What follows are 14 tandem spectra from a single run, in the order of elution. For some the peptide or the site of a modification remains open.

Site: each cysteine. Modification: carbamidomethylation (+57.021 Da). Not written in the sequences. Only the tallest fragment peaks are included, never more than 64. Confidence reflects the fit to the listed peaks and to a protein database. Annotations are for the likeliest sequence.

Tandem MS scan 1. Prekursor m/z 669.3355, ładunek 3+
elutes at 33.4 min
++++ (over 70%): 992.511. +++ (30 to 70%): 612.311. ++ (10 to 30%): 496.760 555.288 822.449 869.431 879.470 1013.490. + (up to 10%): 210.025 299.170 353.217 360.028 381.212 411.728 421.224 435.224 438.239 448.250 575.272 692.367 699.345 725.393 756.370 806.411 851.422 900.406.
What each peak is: -
Sequence: none found

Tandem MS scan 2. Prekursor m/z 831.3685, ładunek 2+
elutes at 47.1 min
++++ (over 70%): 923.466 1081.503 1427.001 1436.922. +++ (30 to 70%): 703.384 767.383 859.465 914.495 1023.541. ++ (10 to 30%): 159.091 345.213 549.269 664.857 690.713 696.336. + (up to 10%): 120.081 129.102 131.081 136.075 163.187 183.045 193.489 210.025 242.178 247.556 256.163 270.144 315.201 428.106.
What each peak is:
- imm(F), 120.081
- y1-H2O, 129.102
- imm(Y), 136.075
- imm(W), 159.091
- y3, 345.213
- y5, 549.269
- y6, 696.336
- y7, 767.383
- y9-CH4SO, 859.465
- y9, 923.466
Sequence: SGWDEYGVAFGM(+15.99)PTK selected as M+1
Conf.: strong, 90%
PTMs: oxidation on M12 | Chemical formula: C75H105N17O24S | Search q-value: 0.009 | Order not fixed by the main ion series: S1-Y6, G7-V8, G11-M12, P13-K15

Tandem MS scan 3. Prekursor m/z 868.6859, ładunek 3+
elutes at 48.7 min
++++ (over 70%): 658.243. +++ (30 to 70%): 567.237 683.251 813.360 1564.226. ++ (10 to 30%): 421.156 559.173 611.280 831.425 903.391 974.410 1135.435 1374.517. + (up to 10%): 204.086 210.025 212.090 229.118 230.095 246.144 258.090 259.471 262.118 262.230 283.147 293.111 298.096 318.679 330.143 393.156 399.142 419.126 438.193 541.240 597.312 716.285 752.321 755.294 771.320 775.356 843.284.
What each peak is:
- y2-NH3, 229.118
- y2, 246.144
- b3, 399.142
- b4, 559.173
- b5, 658.243
- b13++, 716.285
- b6, 755.294
- y6, 813.360
Sequence: TCHCVPPGTSGNYEACPCYFNL
Conf.: strong, 90%
PTMs: only the fixed ones | Chemical formula: C110H158N30O36S4 | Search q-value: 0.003 | Order not fixed by the main ion series: T1-H3, P7-Y13, E14-C16, P17-F20, N21-L22

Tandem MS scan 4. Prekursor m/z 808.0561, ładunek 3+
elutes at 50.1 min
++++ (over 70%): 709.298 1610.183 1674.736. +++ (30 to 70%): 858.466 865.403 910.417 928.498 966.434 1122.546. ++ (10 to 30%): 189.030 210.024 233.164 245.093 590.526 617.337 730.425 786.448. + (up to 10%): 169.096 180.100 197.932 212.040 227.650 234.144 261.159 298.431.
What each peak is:
- int. FL-CO, 233.164
- y2, 234.144
- int. FL, 261.159
- b5, 617.337
- y7, 709.298
- b6, 730.425
- y10, 966.434
Sequence: RFLEALQSYSNFGTVGSTDDSK
Conf.: strong, 90%
PTMs: none | Chemical formula: C105H160N28O38 | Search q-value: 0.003 | Order not fixed by the main ion series: R1-A5, Q7-F12, G13-V15, G16-D20, S21-K22

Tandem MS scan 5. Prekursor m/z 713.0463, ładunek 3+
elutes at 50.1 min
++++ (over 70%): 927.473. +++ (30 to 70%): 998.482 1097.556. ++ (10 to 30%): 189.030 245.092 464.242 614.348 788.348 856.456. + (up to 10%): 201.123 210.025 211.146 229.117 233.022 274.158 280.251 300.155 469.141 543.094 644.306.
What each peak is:
- y9++, 464.242
- y6, 614.348
- b7, 788.348
- y9, 927.473
- b9, 998.482
- b10, 1097.556
Sequence: ITDSHSFPLVIPSEPELAGK
Conf.: strong, 90%
PTMs: none | Chemical formula: C97H153N23O31 | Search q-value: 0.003 | Order not fixed by the main ion series: I1-F7, P8-L9, P12-E14, P15-K20

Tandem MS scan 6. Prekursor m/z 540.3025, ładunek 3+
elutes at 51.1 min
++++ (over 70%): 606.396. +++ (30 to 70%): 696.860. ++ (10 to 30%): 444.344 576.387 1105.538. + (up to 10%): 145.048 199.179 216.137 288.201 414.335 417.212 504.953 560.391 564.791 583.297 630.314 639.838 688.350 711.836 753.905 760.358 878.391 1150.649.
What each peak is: -
Sequence: not identified

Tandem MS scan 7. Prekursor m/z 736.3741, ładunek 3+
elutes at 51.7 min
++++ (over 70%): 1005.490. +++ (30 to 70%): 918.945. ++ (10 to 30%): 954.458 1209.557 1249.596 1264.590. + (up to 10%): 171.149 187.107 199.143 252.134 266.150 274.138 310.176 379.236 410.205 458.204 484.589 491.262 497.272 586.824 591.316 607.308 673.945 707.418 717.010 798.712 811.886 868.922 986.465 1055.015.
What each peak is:
- a2, 171.149
- b2, 199.143
- int. TAT, 274.138
- y2, 310.176
- y14++, 811.886
- y16++, 918.945
- y17++, 954.458
- y8, 986.465
- y10, 1264.590
Sequence: VVTATISGTLYDEEPLSVYK + a sodium ion in place of a proton (+21.982 Da) (site open)
Conf.: weak, 40%

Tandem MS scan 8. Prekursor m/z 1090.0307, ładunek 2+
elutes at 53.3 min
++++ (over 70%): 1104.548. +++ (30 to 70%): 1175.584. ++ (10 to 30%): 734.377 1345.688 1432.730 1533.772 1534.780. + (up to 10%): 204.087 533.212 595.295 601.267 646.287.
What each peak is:
- b6, 646.287
- y6, 734.377
- y9, 1104.548
- y10, 1175.584
- y12, 1345.688
- y13, 1432.730
- y14, 1533.772
- y14 M+1, 1534.780
Sequence: LSCGEVTSGLAPCLPYLEGR
Conf.: strong, 90%
PTMs: only the fixed ones | Chemical formula: C93H151N25O31S2 | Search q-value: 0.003 | Order not fixed by the main ion series: L1-V6, G9-L10, P12-L14, P15-R20

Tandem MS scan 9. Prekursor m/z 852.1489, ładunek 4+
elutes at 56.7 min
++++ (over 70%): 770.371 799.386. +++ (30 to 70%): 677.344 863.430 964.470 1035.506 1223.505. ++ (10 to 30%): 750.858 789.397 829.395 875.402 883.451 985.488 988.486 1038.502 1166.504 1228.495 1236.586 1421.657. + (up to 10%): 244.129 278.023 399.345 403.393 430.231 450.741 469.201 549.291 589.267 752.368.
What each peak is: -
Sequence: not identified

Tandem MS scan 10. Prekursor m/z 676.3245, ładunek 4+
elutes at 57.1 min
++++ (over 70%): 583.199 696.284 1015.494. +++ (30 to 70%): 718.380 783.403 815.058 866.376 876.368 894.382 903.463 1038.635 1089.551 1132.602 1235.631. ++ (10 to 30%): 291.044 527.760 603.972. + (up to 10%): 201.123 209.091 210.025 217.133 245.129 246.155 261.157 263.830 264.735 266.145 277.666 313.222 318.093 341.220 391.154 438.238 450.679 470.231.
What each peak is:
- int. SL, 201.123
- int. PF-CO, 217.133
- int. PF, 245.129
- y2, 261.157
- b6, 583.199
- b7, 696.284
- y12++, 718.380
- b9-H2O, 876.368
- b9, 894.382
- y10, 1235.631
Sequence: SGVDSDIPTPFESLDVMRPQFTNK and a sodium ion in place of a proton (+21.982 Da), position not fixed by the fragments
Conf.: weak, 40%

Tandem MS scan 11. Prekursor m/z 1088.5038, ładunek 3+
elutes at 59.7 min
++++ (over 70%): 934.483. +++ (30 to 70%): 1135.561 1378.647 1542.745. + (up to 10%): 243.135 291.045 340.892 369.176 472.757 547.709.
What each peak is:
- y22++, 1135.561
- b26++, 1378.647
Sequence: DNAESELSM(+15.99)AIQASLETANADGRLHDTSGSR selected as M+1
Conf.: weak, 60%

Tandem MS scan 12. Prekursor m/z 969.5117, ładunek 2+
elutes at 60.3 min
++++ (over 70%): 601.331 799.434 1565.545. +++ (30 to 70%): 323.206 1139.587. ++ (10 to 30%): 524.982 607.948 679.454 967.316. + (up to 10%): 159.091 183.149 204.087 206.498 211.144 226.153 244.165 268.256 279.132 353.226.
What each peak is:
- imm(W), 159.091
- a2, 183.149
- b2, 211.144
- int. PK, 226.153
- y2, 279.132
- int. PPK, 323.206
- y5, 601.331
- y7, 799.434
- b10, 1139.587
Sequence: IPIGWWIASDPTPPKPY
Conf.: moderate, 75%

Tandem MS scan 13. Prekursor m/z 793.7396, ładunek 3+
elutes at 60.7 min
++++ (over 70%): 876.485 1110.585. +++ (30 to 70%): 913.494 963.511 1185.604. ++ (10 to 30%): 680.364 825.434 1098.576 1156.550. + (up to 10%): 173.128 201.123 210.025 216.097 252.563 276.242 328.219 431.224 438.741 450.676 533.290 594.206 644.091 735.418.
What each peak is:
- a2, 173.128
- b2, 201.123
- int. SQ, 216.097
- y8++, 438.741
- y5, 533.290
- y6, 680.364
- y8, 876.485
- y9, 963.511
- y10, 1110.585
- b12, 1156.550
Sequence: SILSQSDPPSSGLFSPVFGDTLK
Conf.: strong, 90%
PTMs: none | Chemical formula: C107H167N25O36 | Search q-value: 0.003 | Order not fixed by the main ion series: S1-I2, L3-G12, P16-V17, G19-K23

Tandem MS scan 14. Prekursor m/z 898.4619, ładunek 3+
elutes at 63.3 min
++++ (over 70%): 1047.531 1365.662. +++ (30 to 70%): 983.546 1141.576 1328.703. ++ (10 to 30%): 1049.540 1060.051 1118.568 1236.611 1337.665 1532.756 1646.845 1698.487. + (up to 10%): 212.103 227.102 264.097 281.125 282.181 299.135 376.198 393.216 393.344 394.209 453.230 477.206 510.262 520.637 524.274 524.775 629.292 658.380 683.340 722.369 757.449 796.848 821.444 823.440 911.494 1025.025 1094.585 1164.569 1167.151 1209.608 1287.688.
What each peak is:
- b2, 212.103
- int. EP, 227.102
- b3-H2O, 281.125
- int. PLA, 282.181
- b3, 299.135
- y3, 393.216
- b4-H2O, 394.209
- y9++, 524.274
- b6-NH3, 629.292
- y6-CH4SO, 658.380
- y6, 722.369
- y7-CH4SO, 757.449
- y7, 821.444
- y9, 1047.531
- y19++, 1060.051
- y10, 1118.568
- y20++, 1141.576
- b11, 1236.611
- y12, 1328.703
- a12, 1337.665
- b12, 1365.662
- b15, 1646.845
Sequence: NPSLYAVELINEPLAPEVTLDM(+15.99)VK, carrying a sodium ion in place of a proton (+21.982 Da) at an undetermined site
Conf.: weak, 40%

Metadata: Digestion enzyme: trypsin. Analysis was carried out on Q Exactive.